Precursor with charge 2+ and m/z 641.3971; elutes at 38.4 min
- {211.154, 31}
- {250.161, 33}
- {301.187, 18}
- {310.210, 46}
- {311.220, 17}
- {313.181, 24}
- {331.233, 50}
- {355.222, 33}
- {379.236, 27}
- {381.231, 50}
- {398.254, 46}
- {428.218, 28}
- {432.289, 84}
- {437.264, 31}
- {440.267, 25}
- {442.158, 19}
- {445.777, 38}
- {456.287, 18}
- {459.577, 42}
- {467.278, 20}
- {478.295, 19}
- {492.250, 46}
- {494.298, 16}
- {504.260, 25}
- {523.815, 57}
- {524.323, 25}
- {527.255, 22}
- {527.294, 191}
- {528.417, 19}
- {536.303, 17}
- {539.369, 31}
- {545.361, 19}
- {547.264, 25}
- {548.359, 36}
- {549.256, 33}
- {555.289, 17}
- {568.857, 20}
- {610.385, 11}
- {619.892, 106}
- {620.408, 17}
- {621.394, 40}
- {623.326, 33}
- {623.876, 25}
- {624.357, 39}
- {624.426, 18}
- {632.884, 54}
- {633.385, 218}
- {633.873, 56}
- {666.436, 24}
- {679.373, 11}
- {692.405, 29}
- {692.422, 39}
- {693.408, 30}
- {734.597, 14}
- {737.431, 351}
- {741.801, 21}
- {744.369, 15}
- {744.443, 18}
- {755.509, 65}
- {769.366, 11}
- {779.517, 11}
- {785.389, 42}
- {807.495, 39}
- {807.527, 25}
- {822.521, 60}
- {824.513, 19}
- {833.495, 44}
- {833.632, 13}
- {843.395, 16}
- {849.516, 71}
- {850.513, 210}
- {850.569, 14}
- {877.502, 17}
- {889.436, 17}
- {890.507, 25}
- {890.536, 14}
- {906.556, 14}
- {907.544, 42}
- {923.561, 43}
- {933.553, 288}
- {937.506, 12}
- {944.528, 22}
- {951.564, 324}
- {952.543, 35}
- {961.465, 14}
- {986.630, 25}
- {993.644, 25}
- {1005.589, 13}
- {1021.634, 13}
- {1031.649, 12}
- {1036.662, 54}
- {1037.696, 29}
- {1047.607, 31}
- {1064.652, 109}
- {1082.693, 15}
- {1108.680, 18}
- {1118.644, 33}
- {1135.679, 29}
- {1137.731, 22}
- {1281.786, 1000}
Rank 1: [+43.0058]-RVVEPLITLAK
Match probability: 0.75
Fragment annotation: 1281.786 [precursor]; 737.431 [b6]; 951.564 [b8]; 933.553 [b8-H2O]; 850.513 [b7]; 527.294 [b4]; 1064.652 [b9]; 432.289 [y4]; 755.509 [y7]; 822.521 [a7]; 523.815 [b9-H2O²⁺]; 632.884 [precursor-NH3²⁺]; 331.233 [y3]; 381.231 [b3-NH3]; 398.254 [b3]; 833.495 [b7-NH3]; 624.357 [b5]; 1118.644 [b10-NH3]; 1047.607 [b9-NH3]; 1135.679 [b10]; 524.323 [b9-NH3²⁺]; 467.278 [b8-H2O²⁺]; 545.361 [y5]; 1082.693 [y10]

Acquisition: Species in the dataset: Saccharomyces cerevisiae and Escherichia coli str. K-12 substr. W3110. The protein sample was treated with trypsin for digestion. Recorded on Bruker Daltonics timsTOF series.